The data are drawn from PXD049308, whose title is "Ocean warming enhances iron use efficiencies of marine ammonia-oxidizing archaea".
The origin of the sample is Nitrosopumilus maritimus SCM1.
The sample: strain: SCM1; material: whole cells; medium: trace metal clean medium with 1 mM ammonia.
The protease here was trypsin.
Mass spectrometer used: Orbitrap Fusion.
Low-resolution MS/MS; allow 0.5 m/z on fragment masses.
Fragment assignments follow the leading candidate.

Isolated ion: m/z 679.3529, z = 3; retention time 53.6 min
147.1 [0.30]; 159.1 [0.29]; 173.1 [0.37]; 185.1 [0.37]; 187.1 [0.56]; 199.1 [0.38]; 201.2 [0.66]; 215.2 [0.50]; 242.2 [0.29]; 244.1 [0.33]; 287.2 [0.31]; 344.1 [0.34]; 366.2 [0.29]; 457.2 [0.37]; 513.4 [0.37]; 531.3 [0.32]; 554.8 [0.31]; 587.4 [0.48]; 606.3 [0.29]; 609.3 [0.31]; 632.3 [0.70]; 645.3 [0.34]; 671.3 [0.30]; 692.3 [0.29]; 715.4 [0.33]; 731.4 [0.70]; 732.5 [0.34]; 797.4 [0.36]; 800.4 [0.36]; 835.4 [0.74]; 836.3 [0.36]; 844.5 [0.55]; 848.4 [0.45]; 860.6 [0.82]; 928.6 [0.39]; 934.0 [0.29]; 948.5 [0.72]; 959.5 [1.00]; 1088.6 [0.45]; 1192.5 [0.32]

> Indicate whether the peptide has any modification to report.
No, none to report.

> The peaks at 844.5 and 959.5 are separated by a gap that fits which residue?
The separation is 115.0, consistent with aspartate (D) at residue mass 115.0.

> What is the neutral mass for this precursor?
Result 2035.037 Da; calc: (m/z − 1.00728) × 3.

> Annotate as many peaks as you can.
147.1 y1 +K, 632.3 y5, 731.4 y6 +V, 366.2 y6²⁺, 844.5 y7 +L, 959.5 y8 +D, 1088.6 y9 +E, 244.1 b2 +KD, 835.4 b7, 948.5 b8 +I, 1192.5 b10 +ED, 732.5 y6 isotope, 836.3 b7 isotope

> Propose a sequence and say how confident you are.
{"KDYEIGEIEDLVEDLKK": 0.99}

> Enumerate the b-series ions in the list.
b2, b7, b8 and b10.

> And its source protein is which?
A-type ATP synthase subunit I (Nmar_1693, A9A2R2), residues 87 to 103.